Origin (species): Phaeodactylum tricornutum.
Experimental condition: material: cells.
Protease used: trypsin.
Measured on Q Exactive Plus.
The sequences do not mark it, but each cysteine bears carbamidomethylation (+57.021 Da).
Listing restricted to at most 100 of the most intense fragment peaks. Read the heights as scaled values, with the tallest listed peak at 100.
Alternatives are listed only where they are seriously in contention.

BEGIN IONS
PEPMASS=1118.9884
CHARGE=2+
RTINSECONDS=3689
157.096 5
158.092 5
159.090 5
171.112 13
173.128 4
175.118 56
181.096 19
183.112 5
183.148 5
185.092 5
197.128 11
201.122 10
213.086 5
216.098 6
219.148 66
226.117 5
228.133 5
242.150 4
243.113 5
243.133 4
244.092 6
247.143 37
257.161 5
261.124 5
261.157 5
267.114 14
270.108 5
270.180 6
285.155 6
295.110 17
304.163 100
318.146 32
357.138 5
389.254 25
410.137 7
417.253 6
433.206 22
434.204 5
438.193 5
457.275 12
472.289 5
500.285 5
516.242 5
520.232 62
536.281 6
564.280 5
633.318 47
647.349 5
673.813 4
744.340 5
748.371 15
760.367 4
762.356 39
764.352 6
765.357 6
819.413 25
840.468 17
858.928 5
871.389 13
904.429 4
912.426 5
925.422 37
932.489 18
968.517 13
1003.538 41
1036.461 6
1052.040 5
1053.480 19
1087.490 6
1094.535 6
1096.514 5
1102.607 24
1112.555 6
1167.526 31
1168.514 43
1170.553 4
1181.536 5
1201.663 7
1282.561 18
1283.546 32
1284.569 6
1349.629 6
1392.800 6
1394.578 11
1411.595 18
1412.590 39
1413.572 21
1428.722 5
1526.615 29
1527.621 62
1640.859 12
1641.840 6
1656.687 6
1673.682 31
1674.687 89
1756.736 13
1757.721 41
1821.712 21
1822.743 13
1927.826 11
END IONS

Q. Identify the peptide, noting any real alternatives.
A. FVGLM(ox)FDEDNQYELSEER
Chance of being right: 0.99
Close rivals: none close

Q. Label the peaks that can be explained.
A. b3 at 304.163 | a2 at 219.148 | y4 at 520.232 | y1 at 175.118 | y5 at 633.318 | y6 at 762.356 | b2 at 247.143 | y7 at 925.422 | GLM(ox) internal at 318.146 | y13 at 1673.682 | y9 at 1167.526 | y12 at 1526.615 | a4 at 389.254 | y3 at 433.206 | y8 at 1053.480 | y10 at 1282.561 | y11 at 1411.595 | M(ox)F internal at 295.110 | M(ox)F-CO internal at 267.114 | GL internal at 171.112 | y11-NH3 at 1394.578 | LS internal at 201.122 | M(ox)FD internal at 410.137 | y8-NH3 at 1036.461 | y13-NH3 at 1656.687 | b4 at 417.253 | VGL internal at 270.180 | VG internal at 157.096 | b5-CH4SO at 500.285 | y6-H2O at 744.340 | LM(ox) internal at 261.124 | y1-NH3 at 158.092 | b5 at 564.280 | LS-H2O internal at 183.112 | b6-CH4SO at 647.349 | LS-CO internal at 173.128 | EL internal at 243.133

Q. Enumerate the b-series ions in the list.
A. b2, b3, b4 and b5.